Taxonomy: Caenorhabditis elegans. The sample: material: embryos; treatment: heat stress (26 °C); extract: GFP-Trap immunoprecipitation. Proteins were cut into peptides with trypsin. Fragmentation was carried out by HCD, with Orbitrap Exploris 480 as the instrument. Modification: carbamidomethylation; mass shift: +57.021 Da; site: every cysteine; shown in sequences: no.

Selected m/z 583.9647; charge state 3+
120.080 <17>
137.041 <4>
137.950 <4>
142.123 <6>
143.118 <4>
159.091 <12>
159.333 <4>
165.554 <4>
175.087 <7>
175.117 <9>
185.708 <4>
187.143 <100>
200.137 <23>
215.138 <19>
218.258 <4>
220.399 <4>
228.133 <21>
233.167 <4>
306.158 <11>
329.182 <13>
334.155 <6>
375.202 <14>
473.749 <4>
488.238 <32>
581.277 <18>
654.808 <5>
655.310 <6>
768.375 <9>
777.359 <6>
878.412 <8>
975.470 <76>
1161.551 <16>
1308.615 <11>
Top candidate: TINIFWPTTEKEDR - very strong
Modifications: none
Molecular formula: C79H120N20O25
Bonds covered: 8 of 13
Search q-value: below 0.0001
Taxon: Caenorhabditis elegans
Residues the ladder does not order: T1-I2, T9-D13
Peaks accounted for: 120.080 (immonium F) | 159.091 (immonium W) | 175.117 (y1) | 187.143 (a2) | 200.137 (IN-28 internal) | 215.138 (b2) | 228.133 (IN internal) | 306.158 (FW-28 internal) | 329.182 (b3) | 334.155 (FW internal) | 375.202 (NIF internal) | 488.238 (y8^2+) | 581.277 (y9^2+) | 654.808 (y10^2+) | 655.310 (y10^2+ isotope) | 768.375 (y12^2+) | 777.359 (y6) | 878.412 (y7) | 975.470 (y8) | 1161.551 (y9) | 1308.615 (y10)